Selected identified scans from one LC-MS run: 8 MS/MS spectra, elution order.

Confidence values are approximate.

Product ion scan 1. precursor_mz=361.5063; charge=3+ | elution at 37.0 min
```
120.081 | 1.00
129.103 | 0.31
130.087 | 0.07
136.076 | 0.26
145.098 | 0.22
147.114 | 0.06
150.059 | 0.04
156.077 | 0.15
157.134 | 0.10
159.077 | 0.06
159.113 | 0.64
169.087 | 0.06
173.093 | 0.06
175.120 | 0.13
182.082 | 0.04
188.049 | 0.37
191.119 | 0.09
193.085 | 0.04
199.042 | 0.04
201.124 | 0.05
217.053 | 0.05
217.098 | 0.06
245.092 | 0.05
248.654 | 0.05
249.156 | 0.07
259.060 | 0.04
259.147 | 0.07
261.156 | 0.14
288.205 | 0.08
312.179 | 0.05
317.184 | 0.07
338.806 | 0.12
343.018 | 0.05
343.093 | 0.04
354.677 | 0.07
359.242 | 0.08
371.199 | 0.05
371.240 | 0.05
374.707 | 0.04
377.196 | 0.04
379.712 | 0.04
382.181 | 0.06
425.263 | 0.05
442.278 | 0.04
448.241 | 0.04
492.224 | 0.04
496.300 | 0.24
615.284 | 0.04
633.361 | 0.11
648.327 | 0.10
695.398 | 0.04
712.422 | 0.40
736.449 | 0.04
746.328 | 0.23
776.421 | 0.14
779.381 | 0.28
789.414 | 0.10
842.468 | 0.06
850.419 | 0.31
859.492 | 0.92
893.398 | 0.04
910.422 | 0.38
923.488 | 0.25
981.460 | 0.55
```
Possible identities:
1) TAFDRDRAM 99%
Mods: none
Backbone bonds with an ion: 7 of 8
Protein: E3 ubiquitin-protein ligase TRIP12 (TRIP12, Q14669)
Ion assignments:
120.08,immonium F
981.46,y8
910.42,y7
746.33,y6-NH3
145.10,a2
648.33,y5
382.18,y6++
173.09,b2
377.20,y3
150.06,y1
492.22,y4
893.40,y7-NH3

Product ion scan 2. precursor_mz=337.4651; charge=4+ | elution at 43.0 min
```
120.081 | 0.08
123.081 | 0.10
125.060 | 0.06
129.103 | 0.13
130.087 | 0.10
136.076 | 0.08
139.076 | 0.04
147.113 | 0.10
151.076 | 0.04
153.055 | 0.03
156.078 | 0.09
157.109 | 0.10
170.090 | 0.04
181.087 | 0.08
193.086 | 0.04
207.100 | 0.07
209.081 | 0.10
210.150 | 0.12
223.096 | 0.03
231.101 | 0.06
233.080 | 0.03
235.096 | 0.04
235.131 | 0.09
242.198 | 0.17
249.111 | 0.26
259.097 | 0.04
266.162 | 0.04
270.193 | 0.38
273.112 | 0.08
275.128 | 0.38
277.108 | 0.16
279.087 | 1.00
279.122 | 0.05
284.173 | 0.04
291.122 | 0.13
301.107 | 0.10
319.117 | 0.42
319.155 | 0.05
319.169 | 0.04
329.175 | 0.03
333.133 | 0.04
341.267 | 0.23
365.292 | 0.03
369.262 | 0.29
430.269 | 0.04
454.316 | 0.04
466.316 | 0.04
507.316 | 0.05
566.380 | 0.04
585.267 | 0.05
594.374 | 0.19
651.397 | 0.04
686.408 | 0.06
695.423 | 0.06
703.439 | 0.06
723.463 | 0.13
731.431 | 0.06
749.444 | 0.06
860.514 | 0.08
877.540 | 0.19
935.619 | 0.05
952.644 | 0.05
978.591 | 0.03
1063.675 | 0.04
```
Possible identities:
1) RLVTPRVLQHK 99%
Mods: none
Backbone bonds with an ion: 7 of 10
Protein: Small ribosomal subunit protein eS6 (RPS6, P62753)
Ion assignments:
270.19,b2
369.26,b3
341.27,a3
877.54,y7
594.37,internal PRVLQ
242.20,a2
723.46,b6
129.10,y1-H2O
130.09,y1-NH3
147.11,y1
860.51,y7-NH3
731.43,internal PRVLQH
935.62,b8
266.16,y2-H2O
466.32,internal PRVL
1063.68,b9
284.17,y2
978.59,y8

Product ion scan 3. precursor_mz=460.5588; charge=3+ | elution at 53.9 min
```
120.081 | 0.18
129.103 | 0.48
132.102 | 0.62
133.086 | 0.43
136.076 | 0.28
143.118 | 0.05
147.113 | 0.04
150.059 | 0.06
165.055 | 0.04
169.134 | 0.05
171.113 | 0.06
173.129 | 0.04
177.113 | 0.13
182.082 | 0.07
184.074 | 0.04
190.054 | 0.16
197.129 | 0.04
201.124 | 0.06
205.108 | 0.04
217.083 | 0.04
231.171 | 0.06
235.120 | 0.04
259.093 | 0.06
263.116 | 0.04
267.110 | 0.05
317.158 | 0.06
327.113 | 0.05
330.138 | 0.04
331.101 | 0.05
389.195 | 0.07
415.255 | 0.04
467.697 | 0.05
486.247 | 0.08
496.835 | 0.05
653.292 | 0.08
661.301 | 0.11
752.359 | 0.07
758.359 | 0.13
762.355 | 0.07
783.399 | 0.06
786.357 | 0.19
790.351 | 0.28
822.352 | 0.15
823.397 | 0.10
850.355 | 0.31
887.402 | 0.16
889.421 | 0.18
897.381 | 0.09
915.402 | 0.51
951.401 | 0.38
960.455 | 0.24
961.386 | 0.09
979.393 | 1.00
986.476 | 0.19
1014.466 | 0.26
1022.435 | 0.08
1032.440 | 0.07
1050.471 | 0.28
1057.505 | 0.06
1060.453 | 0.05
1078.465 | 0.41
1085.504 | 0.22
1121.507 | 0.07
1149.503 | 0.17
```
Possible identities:
1) [Acetyl]-M[Oxidation]HKEEHEVAVL 99%
Mods: acetylation on the N-terminus and oxidation on M1
Backbone bonds with an ion: 7 of 10
Protein: Interferon-induced transmembrane protein 1 (IFITM1, P13164)
Ion assignments:
979.39,b7
132.10,y1
915.40,b7-CH4SO
1078.47,b8
951.40,a7
850.36,b6
1050.47,a8
1014.47,b8-CH4SO
1085.50,b9-CH4SO
786.36,b6-CH4SO
1149.50,b9
190.05,b1
961.39,b7-H2O
1121.51,a9
231.17,y2
327.11,b2
1060.45,b8-H2O
263.12,b2-CH4SO

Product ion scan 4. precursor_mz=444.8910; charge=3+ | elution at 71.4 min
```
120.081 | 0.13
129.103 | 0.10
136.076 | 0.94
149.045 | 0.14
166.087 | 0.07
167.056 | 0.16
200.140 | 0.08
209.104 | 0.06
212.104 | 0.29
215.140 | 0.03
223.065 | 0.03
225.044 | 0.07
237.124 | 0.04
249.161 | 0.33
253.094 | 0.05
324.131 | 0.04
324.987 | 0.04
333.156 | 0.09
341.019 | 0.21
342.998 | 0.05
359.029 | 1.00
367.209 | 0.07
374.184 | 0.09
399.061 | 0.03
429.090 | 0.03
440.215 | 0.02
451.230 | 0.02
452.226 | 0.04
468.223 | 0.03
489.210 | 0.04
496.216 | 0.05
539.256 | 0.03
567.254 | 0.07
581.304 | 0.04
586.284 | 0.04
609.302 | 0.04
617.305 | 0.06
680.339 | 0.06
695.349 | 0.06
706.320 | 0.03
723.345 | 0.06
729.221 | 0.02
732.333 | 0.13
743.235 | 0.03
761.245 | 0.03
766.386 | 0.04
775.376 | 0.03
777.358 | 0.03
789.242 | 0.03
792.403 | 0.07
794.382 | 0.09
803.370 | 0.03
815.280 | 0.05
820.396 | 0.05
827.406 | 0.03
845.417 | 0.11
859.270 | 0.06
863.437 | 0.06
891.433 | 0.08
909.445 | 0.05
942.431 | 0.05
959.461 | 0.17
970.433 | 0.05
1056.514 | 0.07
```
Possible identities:
1) LYPNIDKDHAF 99%
Mods: none
Backbone bonds with an ion: 9 of 10
Protein: Signal transducer and activator of transcription 1-alpha/beta (STAT1, P42224)
Ion assignments:
136.08,immonium Y
249.16,a2
959.46,y8
732.33,y6
120.08,immonium F
845.42,y7
374.18,y3
166.09,y1
1056.51,y9
617.31,y5
496.22,internal DKDH
942.43,y8-NH3
489.21,y4
452.23,internal KDHA
237.12,y2
324.13,internal DHA
827.41,y7-H2O
440.22,internal PNID

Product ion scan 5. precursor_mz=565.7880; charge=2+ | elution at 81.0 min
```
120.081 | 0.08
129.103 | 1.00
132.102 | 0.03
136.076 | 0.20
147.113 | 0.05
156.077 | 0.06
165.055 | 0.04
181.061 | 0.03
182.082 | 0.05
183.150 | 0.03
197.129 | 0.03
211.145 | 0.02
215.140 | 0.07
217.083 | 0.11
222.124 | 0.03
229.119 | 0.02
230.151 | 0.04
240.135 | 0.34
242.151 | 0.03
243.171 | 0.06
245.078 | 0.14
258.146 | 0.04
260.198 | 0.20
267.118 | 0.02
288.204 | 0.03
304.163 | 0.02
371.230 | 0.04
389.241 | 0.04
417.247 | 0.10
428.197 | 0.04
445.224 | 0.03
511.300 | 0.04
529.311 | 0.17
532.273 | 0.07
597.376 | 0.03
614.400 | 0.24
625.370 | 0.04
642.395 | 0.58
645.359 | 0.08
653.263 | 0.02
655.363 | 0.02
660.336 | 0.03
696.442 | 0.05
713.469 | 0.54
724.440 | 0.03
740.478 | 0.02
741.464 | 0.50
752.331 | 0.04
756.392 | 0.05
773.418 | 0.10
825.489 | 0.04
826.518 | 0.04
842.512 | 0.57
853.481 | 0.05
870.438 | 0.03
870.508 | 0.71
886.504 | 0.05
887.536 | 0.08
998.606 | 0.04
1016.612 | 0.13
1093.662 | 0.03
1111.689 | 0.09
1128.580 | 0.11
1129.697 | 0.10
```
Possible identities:
1) DELQIDERL 90%
Mods: none
Backbone bonds with an ion: 7 of 8
Protein: Histone lysine demethylase PHF8 (PHF8, Q9UPP1)
Ion assignments:
245.08,b2
217.08,a2
417.25,y3
773.42,y6
645.36,y5
532.27,y4
756.39,y6-NH3
886.50,y7
132.10,y1
288.20,y2

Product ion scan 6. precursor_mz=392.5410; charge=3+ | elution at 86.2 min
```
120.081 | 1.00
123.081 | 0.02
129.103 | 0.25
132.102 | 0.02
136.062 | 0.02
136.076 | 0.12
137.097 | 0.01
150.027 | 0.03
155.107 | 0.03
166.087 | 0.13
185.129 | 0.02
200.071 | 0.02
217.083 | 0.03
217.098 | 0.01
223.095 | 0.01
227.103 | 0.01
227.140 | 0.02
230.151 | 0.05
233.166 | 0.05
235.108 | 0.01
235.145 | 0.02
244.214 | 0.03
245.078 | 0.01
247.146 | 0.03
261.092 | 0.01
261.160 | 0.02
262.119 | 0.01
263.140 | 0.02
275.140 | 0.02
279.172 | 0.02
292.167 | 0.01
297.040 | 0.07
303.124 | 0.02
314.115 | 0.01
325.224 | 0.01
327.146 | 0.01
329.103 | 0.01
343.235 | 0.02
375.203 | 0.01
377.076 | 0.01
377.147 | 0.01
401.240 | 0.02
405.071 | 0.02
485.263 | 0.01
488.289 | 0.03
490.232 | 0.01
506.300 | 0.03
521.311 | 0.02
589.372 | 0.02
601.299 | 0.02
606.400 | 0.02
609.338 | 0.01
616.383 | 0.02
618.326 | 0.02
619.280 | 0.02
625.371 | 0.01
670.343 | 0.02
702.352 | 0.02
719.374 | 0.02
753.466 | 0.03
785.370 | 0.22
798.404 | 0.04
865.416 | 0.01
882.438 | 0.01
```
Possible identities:
1) KYTKIFNDF 90%
Mods: none
Backbone bonds with an ion: 3 of 8
Protein: Zinc finger MYND domain-containing protein 11 (ZMYND11, Q15326)
Ion assignments:
120.08,immonium F
166.09,y1
136.08,immonium Y
230.15,internal TK
506.30,internal YTKI
343.24,internal TKI
521.31,b4
261.16,b4++
616.38,b5-H2O
275.14,b2-NH3
292.17,b2
262.12,internal FN
375.20,b3-H2O
490.23,internal IFND
377.15,y3-H2O
325.22,internal TKI-H2O

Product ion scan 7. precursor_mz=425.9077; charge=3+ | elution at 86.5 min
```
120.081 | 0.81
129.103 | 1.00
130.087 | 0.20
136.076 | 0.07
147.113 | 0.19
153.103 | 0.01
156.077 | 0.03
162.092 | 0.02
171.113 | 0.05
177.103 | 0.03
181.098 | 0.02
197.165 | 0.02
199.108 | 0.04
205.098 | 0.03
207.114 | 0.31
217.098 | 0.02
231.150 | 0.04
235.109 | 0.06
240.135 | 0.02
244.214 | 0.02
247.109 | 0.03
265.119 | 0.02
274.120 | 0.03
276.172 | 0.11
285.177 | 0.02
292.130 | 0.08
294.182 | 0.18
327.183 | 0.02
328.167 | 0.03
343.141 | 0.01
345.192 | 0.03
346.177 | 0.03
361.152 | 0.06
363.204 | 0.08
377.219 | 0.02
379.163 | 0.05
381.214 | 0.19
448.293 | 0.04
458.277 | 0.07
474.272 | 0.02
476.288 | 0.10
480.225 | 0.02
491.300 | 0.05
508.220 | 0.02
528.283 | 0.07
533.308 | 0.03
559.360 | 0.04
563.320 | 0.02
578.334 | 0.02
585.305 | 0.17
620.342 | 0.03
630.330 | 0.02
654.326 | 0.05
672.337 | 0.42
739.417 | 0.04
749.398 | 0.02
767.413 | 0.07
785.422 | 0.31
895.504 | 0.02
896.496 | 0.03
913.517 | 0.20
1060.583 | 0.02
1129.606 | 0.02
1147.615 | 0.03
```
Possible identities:
1) KSFKLSGFSFK 99%
Mods: none
Backbone bonds with an ion: 10 of 10
Protein: Myristoylated alanine-rich C-kinase substrate (MARCKS, P29966)
Ion assignments:
129.10,y1-H2O
120.08,immonium F
672.34,y6
785.42,y7
207.11,internal SF-CO
130.09,y1-NH3
913.52,y8
147.11,y1
381.21,y3
294.18,y2
585.31,y5
276.17,y2-H2O
476.29,internal SFKL
292.13,internal SGF
363.20,b3
528.28,y4
767.41,y7-H2O
235.11,internal SF
654.33,y6-H2O
491.30,b4
379.16,internal SGFS
199.11,b2-NH3
1147.62,y10
896.50,y8-NH3
346.18,b3-NH3
177.10,internal GF-CO
345.19,b3-H2O
274.12,internal SGF-H2O
205.10,internal GF
895.50,b8
474.27,b4-NH3
1129.61,b10
1060.58,y9
217.10,internal SF-H2O

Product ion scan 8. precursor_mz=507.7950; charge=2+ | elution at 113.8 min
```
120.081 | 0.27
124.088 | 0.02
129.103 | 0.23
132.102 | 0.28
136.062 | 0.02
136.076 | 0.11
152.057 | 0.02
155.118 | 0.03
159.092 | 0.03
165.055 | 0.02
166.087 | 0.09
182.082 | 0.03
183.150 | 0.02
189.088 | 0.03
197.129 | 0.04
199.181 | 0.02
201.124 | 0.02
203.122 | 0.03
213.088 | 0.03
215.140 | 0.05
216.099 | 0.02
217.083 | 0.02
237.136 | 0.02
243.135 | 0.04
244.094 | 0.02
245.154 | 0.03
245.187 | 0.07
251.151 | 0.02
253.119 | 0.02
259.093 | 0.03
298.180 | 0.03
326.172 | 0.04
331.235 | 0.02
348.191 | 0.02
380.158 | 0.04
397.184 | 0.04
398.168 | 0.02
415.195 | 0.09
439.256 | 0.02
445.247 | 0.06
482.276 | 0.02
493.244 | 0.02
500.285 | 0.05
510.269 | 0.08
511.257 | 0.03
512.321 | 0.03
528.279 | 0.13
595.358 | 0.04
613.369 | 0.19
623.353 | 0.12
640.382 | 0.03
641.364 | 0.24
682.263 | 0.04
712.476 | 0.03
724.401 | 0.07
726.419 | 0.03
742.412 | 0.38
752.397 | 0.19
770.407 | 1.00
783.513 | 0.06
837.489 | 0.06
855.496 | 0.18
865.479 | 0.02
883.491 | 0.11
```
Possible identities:
1) EERLIELL 99%
Mods: none
Backbone bonds with an ion: 6 of 7
Protein: FYVE and coiled-coil domain-containing protein 1 (FYCO1, Q9BQS8)
Ion assignments:
770.41,b6
742.41,a6
132.10,y1
641.36,b5
752.40,b6-H2O
613.37,a5
855.50,a7
528.28,b4
623.35,b5-H2O
883.49,b7
415.20,b3
510.27,b4-H2O
245.19,y2
215.14,internal IE-CO
500.29,a4
397.18,b3-H2O
243.14,internal IE
511.26,b4-NH3
512.32,internal ERLI
259.09,b2
398.17,b3-NH3
865.48,b7-H2O

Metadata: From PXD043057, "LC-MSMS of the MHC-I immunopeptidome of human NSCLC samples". The biological material was derived from Homo sapiens. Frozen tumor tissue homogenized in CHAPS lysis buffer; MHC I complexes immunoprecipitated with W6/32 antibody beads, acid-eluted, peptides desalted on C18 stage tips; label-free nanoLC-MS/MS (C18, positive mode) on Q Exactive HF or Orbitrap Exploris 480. The peptides under study were measured in the absence of a protease digestion step.